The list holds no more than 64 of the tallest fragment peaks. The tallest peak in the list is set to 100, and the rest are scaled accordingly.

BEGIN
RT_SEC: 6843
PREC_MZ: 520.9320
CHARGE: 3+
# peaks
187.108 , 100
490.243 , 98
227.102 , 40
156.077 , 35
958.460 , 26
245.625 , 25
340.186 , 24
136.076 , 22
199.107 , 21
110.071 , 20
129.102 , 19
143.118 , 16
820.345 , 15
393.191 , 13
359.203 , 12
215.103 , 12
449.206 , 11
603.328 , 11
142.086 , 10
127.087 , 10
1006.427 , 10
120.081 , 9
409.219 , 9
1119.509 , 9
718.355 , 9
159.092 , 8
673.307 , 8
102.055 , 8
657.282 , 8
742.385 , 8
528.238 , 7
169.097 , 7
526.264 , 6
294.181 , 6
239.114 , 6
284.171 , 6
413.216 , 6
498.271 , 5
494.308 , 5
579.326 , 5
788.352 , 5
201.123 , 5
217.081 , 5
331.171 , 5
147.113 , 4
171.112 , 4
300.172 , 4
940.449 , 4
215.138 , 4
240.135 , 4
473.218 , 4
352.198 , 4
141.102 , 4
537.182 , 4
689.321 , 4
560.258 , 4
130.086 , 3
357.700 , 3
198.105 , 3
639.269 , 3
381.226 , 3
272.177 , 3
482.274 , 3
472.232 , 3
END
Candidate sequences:
* GITHIGYTDLPSRM: 99%
Modified residues: none | Formula: C68H109N19O21S | Theoretical neutral mass: 1559.7766 Da | Precursor error: -1.6 ppm | Bond coverage: 8 of 13 | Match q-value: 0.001 | Source protein: NAD(P) transhydrogenase, mitochondrial (NNT, Q13423) | Location: 367-380 | Protein's organism: Homo sapiens | Cleavage: one end was not made by the enzyme | Order taken from the database: G1-I2, T3-H4, I5-G6, S12-M14
Fragment matches: 110.07 -> imm. H; 136.08 -> imm. Y; 143.12 -> a2; 171.11 -> b2; 245.63 -> y4^2+; 352.20 -> int(ITH); 381.23 -> a4; 393.19 -> y3; 409.22 -> b4; 413.22 -> b8-18^2+; 472.23 -> y4-18; 473.22 -> y4-17; 490.24 -> y4; 579.33 -> b6; 603.33 -> y5; 718.36 -> y6; 742.39 -> b7; 940.45 -> b9-18; 958.46 -> b9

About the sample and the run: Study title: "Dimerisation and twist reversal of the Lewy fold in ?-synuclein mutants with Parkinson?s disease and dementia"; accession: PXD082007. The sample was prepared from Homo sapiens. The sample: material: brain; extract: sarkosyl-insoluble fraction; method: label-free LC-MS/MS, Q Exactive Plus. Proteolysis: trypsin. The peptide ions were fragmented by HCD.